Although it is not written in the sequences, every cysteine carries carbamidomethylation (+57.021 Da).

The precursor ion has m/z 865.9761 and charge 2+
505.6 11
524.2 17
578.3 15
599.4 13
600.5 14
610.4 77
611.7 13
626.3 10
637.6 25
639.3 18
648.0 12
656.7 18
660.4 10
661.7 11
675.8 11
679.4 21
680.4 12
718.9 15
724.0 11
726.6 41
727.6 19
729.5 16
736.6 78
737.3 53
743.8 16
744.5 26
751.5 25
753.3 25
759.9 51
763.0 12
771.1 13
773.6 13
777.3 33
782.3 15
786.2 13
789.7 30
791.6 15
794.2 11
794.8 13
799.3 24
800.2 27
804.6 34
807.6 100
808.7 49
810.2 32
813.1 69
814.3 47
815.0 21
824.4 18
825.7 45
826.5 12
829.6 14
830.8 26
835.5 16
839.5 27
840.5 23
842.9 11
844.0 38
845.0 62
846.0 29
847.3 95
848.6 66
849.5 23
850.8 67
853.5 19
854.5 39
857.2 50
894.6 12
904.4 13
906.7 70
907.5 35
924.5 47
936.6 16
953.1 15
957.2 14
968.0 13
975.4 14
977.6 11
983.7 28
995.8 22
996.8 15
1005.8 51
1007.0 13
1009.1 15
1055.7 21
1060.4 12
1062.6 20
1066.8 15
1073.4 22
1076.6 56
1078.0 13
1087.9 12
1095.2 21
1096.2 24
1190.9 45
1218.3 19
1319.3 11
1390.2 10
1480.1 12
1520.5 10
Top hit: VIEAGANAVVAGSAVFGAK
Estimated confidence: confident
Monoisotopic mass: 1729.9363 Da
Mass error: +0.8 ppm
Explained intensity: 30%
Bonds covered: 7 of 18
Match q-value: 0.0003
Organism: Selaginella moellendorffii
Observed mass: 1729.938 Da
Residues the ladder does not order: V1-A6, S13-K19
Peaks accounted for: 679.4 [y7], 736.6 [y8 +G], 807.6 [y9 +A], 906.7 [y10 +V], 1005.8 [y11 +V], 1076.6 [y12 +A], 1190.9 [y13 +N], 726.6 [b8], 825.7 [b9 +V], 924.5 [b10 +V], 995.8 [b11 +A], 637.6 [b7-H2O], 977.6 [b11-H2O], 857.2 [precursor-H2O++], 680.4 [y7 isotope], 727.6 [b8 isotope], 808.7 [y9 isotope], 907.5 [y10 isotope], 996.8 [b11 isotope]

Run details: Organism(s): Selaginella moellendorffii. The proteins had been digested by trypsin. Instrument of acquisition: Orbitrap Fusion Lumos. Expect fragment mass errors of up to 0.5 m/z.